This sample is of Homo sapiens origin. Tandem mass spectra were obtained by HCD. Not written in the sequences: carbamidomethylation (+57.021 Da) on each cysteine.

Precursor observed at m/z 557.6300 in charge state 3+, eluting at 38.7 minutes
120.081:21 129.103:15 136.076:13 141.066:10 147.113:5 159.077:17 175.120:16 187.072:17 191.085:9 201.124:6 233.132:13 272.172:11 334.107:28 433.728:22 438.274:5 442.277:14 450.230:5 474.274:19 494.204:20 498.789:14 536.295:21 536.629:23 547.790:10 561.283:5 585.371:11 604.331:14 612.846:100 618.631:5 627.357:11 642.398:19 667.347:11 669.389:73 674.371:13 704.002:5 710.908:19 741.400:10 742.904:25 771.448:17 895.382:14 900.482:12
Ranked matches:
1) GEM(ox)IIDRVNGQAVPR [firm, 99%]
Mods: oxidation on M3 | Theoretical neutral mass: 1669.8570 Da | Protein match: mRNA-capping enzyme (RNGTT, O60942) | Protein positions: 344-358 | Observed mass: 1669.868 Da
Peak identities:
- a2, 159.077
- y1, 175.120
- b2, 187.072
- y2, 272.172
- b3, 334.107
- y4, 442.277
- y9++, 498.789
- prec-CH4SO+++, 536.295
- prec-CH4SO+++ isotope, 536.629
- y10-NH3++, 547.790
- y11-NH3++, 604.331
- y11++, 612.846
- y6, 627.357
- y12++, 669.389
- y13-CH4SO++, 710.908
- y7, 741.400
- y13++, 742.904